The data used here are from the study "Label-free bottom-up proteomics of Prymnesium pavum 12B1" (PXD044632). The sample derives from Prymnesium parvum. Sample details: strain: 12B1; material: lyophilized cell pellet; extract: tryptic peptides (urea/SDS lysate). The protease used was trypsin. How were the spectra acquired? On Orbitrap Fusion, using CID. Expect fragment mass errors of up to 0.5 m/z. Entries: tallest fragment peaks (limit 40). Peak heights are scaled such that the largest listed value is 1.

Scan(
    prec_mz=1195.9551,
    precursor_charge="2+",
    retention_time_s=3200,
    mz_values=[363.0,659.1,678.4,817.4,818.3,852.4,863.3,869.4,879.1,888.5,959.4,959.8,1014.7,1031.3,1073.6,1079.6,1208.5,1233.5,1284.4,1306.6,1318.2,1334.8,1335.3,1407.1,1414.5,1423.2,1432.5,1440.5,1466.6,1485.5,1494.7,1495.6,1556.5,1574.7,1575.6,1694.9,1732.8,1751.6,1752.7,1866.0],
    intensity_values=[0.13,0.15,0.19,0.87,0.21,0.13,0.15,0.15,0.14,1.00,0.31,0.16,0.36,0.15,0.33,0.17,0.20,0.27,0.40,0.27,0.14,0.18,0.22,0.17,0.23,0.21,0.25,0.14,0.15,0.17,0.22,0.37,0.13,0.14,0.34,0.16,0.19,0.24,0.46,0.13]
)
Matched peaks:
363.0: b4
659.1: y6 or y13-H2O 2+
817.4: y8
818.3: y8 isotope
869.4: a9
888.5: y9
959.4: y10
1014.7: y19 2+
1073.6: y11
1079.6: y20-H2O 2+
1233.5: y12
1334.8: y13
1414.5: b13-H2O
1432.5: b13
1485.5: b14-H2O
1494.7: y14
1556.5: b15-H2O
1574.7: b15
1694.9: y16
1732.8: b17
1751.6: y17
1866.0: y18
Best candidate: ASGFYNGAEC[Carbamidomethyl]TC[Carbamidomethyl]NAAGTC[Carbamidomethyl]QSAGH, 0.99
Mods: carbamidomethylation on C10, carbamidomethylation on C12 and carbamidomethylation on C18; Formula: C94H139N31O37S3; Error: -6.4 ppm; Intensity explained: 60%; Backbone bonds with an ion: 12 of 22; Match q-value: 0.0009; Protein: Uncharacterized protein (AB1Y20_022952, A0AB34JFN5); Location: 320-342; Protein's organism: Prymnesium parvum; Order not fixed by the main ion series: A1-F4, A8-E9, G16-T17, C18-H23